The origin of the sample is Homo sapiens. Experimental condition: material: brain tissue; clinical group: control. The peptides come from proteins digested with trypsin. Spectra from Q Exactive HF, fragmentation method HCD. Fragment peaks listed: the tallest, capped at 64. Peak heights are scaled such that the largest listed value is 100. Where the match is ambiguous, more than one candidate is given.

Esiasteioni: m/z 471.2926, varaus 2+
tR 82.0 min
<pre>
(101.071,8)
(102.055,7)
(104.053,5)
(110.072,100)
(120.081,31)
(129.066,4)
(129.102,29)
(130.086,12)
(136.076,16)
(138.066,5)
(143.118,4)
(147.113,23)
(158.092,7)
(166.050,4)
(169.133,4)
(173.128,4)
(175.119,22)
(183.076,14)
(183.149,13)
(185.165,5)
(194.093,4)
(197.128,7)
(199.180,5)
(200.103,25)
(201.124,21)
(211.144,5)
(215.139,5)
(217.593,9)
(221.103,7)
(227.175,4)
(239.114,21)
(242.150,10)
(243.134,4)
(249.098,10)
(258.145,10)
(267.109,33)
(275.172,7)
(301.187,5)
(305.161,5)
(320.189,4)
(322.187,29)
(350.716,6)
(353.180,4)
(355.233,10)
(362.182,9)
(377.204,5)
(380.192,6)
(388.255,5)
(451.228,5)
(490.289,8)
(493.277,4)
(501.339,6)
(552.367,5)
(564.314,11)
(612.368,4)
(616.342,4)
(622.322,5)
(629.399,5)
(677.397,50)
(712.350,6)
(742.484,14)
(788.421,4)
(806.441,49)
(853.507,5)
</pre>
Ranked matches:
1. AQLQLLQK (prob. 99%)
Modified residues: none
Calculated mass: 940.5706 Da
Error: +0.1 ppm
Share of listed intensity explained: 21%
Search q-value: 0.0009
From protein: Golgin subfamily A member 3 (GOLGA3, Q08378)
Location: 1263-1270
Stretches of unproven order: A1-Q2
Ion assignments: 147.113 = y1 | 275.172 = y2 | 388.255 = y3 | 501.339 = y4 | 629.399 = y5 | 742.484 = y6 | 200.103 = b2 | 129.102 = y1-H2O | 130.086 = y1-NH3 | 258.145 = y2-NH3 | 612.368 = y5-NH3 | 853.507 = y7-NH3 | 183.076 = b2-NH3 | 101.071 = immonium Q
Probable second peptide in the scan: HELIEFR, charge 2, m/z 472.25; its peaks: 175.119 = y1 | 267.109 = b2 | 322.187 = y2 | 380.192 = b3 | 451.228 = y3 | 493.277 = b4 | 564.314 = y4 | 622.322 = b5 | 677.397 = y5 | 806.441 = y6